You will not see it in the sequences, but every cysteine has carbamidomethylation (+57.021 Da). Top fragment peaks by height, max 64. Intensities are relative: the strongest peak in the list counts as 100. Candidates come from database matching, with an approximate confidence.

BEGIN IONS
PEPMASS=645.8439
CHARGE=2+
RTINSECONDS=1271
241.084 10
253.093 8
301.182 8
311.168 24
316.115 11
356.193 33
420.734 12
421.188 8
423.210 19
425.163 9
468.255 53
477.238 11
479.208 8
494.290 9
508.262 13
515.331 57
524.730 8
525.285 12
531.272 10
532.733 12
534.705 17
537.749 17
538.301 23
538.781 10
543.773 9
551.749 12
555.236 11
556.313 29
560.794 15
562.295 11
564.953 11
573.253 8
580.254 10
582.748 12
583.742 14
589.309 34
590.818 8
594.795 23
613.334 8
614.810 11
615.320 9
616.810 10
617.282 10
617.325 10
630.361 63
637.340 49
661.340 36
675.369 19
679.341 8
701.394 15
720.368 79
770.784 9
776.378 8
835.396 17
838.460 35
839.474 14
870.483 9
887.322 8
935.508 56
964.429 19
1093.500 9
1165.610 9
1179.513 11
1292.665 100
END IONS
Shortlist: {"IGANPHAN(deam)GGLLR": 0.90}
Elemental formula: C55H91N19O17; Error: -8.4 ppm; Species: Brucella abortus
Identified fragments: y6 = 630.361; y5 = 515.331; y9 = 935.508; y9(2+) = 468.255; p-17(2+) = 637.340; b7 = 661.340; y8 = 838.460; y12(2+) = 589.309; b4 = 356.193; y7 = 701.394; y11(2+) = 560.794; y10(2+) = 525.285; y6-17 = 613.334; b8 = 776.378

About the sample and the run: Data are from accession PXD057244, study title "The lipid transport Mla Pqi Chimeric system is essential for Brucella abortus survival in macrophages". Source species: Brucella abortus. The sample: material: cell lysate; extract: Strep-tag affinity pull-down of MpcA (MagStrep XT beads). Digestion: trypsin. Spectrometer: timsTOF Pro.